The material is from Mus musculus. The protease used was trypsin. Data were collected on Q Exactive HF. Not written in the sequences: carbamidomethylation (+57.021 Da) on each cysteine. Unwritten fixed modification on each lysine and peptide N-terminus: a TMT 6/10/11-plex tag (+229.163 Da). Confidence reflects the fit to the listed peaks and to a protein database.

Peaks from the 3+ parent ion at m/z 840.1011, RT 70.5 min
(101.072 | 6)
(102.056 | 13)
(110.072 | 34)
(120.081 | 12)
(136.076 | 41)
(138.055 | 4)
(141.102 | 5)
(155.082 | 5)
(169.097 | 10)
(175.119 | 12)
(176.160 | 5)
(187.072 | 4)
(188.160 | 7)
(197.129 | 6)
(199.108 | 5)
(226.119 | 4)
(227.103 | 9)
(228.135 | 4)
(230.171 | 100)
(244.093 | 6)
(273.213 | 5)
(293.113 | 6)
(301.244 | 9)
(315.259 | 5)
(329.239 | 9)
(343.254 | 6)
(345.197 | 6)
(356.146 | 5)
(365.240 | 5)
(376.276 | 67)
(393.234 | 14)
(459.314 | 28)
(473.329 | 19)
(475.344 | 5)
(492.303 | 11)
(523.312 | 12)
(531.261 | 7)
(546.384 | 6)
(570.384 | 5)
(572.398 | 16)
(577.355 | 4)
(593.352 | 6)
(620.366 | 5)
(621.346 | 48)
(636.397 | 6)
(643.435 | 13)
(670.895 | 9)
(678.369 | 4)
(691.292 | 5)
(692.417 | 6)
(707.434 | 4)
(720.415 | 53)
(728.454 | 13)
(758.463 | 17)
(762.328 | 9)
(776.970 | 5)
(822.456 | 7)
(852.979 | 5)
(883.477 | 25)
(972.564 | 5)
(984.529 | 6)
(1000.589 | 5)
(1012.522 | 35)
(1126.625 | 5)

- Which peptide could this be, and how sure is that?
  1) YVEVYEINNEDVDALM[Oxidation]K, probability 99%

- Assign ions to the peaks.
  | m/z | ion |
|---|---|
| 376.276 | y1 |
| 523.312 | y2 |
| 636.397 | y3 |
| 707.434 | y4 |
| 822.456 | y5 |
| 393.234 | b1 |
| 492.303 | b2 |
| 621.346 | b3 |
| 720.415 | b4 |
| 883.477 | b5 |
| 1012.522 | b6 |
| 459.314 | y2-CH4SO |
| 572.398 | y3-CH4SO |
| 643.435 | y4-CH4SO |
| 758.463 | y5-CH4SO |
| 972.564 | y7-CH4SO |
| 365.240 | a1 |
| 593.352 | a3 |
| 692.417 | a4 |
| 984.529 | a6 |
| 187.072 | DA internal |
| 228.135 | IN internal |
| 244.093 | NE internal |
| 293.113 | YE internal |
| 102.056 | imm. E |
| 136.076 | imm. Y |
| 230.171 | cleaved tag |

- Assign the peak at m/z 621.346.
  For m/z 621.346, the assignment is b3: the first 3 residues (YVE), charge 1+.

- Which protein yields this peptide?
  G-rich sequence factor 1 (Grsf1, Q8C5Q4), residues 220 to 236.

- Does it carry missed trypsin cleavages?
  Missed cleavages: none.